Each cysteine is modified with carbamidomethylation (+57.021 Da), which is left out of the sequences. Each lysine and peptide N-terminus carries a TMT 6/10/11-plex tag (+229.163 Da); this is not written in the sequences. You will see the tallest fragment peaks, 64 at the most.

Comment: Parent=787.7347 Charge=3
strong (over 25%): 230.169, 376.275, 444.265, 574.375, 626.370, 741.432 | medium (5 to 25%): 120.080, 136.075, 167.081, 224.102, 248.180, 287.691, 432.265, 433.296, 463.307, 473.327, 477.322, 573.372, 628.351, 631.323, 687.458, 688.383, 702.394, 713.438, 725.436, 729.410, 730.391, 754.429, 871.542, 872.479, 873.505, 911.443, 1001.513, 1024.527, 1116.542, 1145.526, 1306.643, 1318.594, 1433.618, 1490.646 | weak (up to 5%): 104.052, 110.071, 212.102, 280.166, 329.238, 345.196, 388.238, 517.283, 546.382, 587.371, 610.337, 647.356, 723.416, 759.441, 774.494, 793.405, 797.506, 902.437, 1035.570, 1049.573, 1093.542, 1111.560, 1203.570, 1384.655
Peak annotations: 376.28: y(1)+ +K; 477.32: y(2)+ +T; 574.38: y(3)+ +P; 287.69: y(3)++; 687.46: y(4)+ +L; 774.49: y(5)+ +S; 871.54: y(6)+ +P; 329.24: b(1)+ +V; 444.27: b(2)+ +D; 628.35: b(4)+ +PS; 741.43: b(5)+ +L; 872.48: b(6)+ +M; 1001.51: b(7)+ +E; 1116.54: b(8)+ +D; 1203.57: b(9)+ +S; 1318.59: b(10)+ +D; 1433.62: b(11)+ +D; 1490.65: b(12)+ +G; 610.34: b(4)-H2O+; 723.42: b(5)-H2O+; 713.44: a(5)+; 104.05: imm. M; 230.17: intact tag
Possible peptides:
- VDPSLMEDSDDGPSLPTK	99%
Mods: only the fixed ones
Calculated mass: 2360.1823 Da
Precursor mass error: -0.0 ppm
Backbone bonds with an ion: 16 of 17
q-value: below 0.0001
From protein: Protein RER1 (RER1, A0ABI7Z683)
Position in protein: 328-345
Neutral mass: 2360.182 Da

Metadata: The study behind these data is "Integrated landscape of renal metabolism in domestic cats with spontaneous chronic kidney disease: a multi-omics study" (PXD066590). Species: Felis catus. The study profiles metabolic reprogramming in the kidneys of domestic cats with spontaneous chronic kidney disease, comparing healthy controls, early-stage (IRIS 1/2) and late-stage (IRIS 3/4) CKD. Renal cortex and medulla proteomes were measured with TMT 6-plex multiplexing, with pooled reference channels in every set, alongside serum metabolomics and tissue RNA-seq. The sample: material: kidney cortex. Enzyme: trypsin. Run on Orbitrap Fusion Lumos.